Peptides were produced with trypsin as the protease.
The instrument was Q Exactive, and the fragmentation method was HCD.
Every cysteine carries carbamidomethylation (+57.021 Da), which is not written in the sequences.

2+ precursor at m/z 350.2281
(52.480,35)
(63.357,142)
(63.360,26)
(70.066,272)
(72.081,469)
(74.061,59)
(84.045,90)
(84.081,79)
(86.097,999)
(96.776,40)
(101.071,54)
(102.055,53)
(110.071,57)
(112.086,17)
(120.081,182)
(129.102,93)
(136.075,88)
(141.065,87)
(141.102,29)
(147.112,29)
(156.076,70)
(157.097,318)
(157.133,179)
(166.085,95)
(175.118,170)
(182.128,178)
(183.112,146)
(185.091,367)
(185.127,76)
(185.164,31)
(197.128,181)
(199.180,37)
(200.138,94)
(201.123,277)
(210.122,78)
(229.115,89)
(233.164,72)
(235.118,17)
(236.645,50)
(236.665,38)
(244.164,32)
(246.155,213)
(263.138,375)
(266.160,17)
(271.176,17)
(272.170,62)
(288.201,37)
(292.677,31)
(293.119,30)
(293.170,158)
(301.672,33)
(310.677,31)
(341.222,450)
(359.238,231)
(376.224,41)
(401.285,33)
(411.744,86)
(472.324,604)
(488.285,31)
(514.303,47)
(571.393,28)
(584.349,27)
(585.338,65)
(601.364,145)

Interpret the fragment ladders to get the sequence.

At charge 2+, a precursor m/z of 350.2281 gives a neutral mass of 698.442 Da.

y-ion ladder, read starting at the C-terminus, from H2O plus a proton (19.018):
y1 175.118: +156.100 = R
y2 288.201: +113.083 = L/I
y3 359.238: +71.037 = A
y4 472.324: +113.086 = L/I
Last y ion to MH+: 227.12 = possibly A + R, or L/I + N, or Q + V

b ions: N-terminus first, starting mass one proton (1.007):
b? 157.097: +156.090 = possibly R, or G + V
b? 341.222: +184.125 = possibly A + L/I
From the last b ion to the whole peptide (MH+ - H2O): 340.22 = residues left unassigned

The complement of y 472.324 lies 71.04 from b 157.097: A

Putting the steps together: [156.090 Da]ALALR. This is not a full sequence. L is written for L/I.

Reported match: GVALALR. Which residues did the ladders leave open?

- GV: calculated 156.090, observed 156.090
Total: 698.444 Da calculated, 698.442 Da from the precursor.

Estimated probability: 90%
Identified fragments:
- 175.12: y1
- 288.20: y2
- 359.24: y3
- 472.32: y4
- 236.67: y4++
- 157.10: b2
- 341.22: b4
- 271.18: y2-NH3
- 210.12: b3-H2O
- 129.10: a2
- 200.14: a3
- 157.13: int. AL-CO
- 185.13: int. AL
- 72.08: V immonium
- 86.10: L/I immonium
- 112.09: R-NH3 immonium